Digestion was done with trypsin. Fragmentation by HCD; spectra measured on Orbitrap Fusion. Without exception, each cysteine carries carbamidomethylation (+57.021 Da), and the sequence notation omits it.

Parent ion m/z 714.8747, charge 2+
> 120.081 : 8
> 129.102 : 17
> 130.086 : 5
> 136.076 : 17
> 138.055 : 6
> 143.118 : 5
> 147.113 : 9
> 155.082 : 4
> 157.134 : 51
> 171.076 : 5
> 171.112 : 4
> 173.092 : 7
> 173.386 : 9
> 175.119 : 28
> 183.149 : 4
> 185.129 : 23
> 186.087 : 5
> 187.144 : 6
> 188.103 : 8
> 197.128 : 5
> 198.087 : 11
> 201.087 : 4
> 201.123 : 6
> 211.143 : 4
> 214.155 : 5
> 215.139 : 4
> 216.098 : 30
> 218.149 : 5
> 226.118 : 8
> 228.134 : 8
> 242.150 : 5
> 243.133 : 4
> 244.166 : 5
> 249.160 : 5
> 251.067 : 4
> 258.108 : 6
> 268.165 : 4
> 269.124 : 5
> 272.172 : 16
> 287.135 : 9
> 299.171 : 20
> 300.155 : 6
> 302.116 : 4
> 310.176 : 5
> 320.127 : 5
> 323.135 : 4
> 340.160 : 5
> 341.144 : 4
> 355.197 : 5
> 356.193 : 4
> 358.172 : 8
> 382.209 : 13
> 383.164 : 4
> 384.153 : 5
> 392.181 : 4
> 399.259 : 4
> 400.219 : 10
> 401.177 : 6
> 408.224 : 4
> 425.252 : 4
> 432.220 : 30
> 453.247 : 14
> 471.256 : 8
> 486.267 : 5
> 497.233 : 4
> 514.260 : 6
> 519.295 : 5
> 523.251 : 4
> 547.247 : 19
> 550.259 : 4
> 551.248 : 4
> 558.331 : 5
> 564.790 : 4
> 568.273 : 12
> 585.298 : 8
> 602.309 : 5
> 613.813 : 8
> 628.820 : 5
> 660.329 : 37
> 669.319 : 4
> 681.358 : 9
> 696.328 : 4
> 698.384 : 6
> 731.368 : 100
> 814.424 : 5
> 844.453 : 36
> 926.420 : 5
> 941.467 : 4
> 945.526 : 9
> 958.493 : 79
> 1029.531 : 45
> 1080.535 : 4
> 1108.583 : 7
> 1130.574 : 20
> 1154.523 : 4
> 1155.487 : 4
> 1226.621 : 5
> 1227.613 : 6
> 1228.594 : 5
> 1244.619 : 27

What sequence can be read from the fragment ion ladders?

Precursor m/z 714.8747 at 2+ works out to 1427.735 Da neutral mass.

y ions, from the C-terminus, starting at water plus a proton (19.018):
y1 175.119: +156.101 = R
y? 432.220: +257.101 = a mass that would fit A + W, or C(+57.02) + P, or E + Q
y? 547.247: +115.027 = D
y? 660.329: +113.082 = L/I
y? 731.368: +71.039 = A
y? 844.453: +113.085 = L/I
y? 958.493: +114.040 = N
y? 1029.531: +71.038 = A
y? 1130.574: +101.043 = T
y? 1244.619: +114.045 = N
Remaining mass between the last y ion and MH+: 184.12 = a mass that would fit A + L/I

Here is the b series, read from the N-terminus and starting from a proton (1.007):
b2 185.129: +184.122 = a mass that would fit A + L/I
b3 299.171: +114.042 = N
b4 400.219: +101.048 = T
b5 471.256: +71.037 = A
b6 585.298: +114.042 = N
b7 698.384: +113.086 = L/I

Partial sequence: [184.122]NTANLALD[257.101]R. L stands for leucine or isoleucine, which have the same mass.

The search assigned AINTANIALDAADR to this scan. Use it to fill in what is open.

184.122 Da is AI, whose residues add up to 184.121.
257.101 Da is AAD, whose residues add up to 257.101.
Total: 1427.737 Da calculated, 1427.735 Da from the precursor.

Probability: 99%
Matched peaks:
- y7, 731.368
- y9, 958.493
- a2, 157.134
- y10, 1029.531
- y6, 660.329
- y8, 844.453
- int. NT, 216.098
- y4, 432.220
- y1, 175.119
- y12, 1244.619
- b2, 185.129
- y11, 1130.574
- b3, 299.171
- y5, 547.247
- b5-18, 453.247
- b4-18, 382.209
- b6-17, 568.273
- int. NT-18, 198.087
- b4, 400.219
- int. NTA, 287.135
- b7-17, 681.358
- y12-18^2+, 613.813
- int. NT-28, 188.103
- b6, 585.298
- b5, 471.256
- int. IN, 228.134
- int. TA, 173.092
- int. NTAN, 401.177
- b7, 698.384
- int. ALD, 300.155
- int. DAA, 258.108
- int. AN, 186.087
- int. NTA-18, 269.124
- y12-18, 1226.621
- y9-17, 941.467
- int. TA-18, 155.082